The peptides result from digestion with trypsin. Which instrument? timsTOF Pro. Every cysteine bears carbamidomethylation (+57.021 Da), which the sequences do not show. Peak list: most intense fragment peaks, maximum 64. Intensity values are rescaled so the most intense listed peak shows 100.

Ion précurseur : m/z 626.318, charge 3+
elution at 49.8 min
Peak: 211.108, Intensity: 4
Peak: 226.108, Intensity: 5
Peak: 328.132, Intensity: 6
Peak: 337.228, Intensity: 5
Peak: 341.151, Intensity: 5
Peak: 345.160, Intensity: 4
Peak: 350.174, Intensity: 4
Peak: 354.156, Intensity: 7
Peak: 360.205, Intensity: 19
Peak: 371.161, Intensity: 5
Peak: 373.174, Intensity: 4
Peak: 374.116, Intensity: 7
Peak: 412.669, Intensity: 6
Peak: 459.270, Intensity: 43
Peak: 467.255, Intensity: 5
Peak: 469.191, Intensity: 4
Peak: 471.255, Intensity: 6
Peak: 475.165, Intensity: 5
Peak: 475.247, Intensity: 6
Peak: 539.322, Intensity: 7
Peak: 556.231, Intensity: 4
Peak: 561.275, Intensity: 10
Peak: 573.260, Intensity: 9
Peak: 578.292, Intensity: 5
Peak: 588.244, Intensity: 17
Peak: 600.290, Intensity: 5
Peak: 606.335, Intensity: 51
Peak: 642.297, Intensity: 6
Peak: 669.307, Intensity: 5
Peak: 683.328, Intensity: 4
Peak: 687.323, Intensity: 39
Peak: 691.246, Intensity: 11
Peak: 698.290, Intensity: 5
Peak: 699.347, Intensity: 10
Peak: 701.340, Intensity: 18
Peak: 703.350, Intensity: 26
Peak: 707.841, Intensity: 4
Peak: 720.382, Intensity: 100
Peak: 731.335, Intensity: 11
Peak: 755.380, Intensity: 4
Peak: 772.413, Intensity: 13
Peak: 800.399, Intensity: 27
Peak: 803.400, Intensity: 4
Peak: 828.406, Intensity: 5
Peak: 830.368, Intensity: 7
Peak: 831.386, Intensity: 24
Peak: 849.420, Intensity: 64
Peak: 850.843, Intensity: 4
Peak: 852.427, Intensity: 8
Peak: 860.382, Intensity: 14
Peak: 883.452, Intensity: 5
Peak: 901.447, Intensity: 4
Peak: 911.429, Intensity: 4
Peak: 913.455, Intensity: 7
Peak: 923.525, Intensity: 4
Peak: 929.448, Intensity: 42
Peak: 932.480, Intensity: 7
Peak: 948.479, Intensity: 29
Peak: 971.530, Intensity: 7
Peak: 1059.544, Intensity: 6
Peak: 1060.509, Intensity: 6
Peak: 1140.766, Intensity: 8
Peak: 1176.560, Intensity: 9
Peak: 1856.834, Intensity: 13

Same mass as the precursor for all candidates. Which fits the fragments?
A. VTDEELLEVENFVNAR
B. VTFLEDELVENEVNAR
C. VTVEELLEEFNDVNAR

Result: A, VTDEELLEVENFVNAR.

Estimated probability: 0.99
Peak assignments: 360.205 (y3), 459.270 (y4), 606.335 (y5), 720.382 (y6), 849.420 (y7), 948.479 (y8), 687.323 (b6), 800.399 (b7), 929.448 (b8), 703.350 (y6-NH3), 1060.509 (y9-NH3), 556.231 (b5-H2O), 669.307 (b6-H2O), 911.429 (b8-H2O), 772.413 (a7), 901.447 (a8), 475.165 (int. TDEE)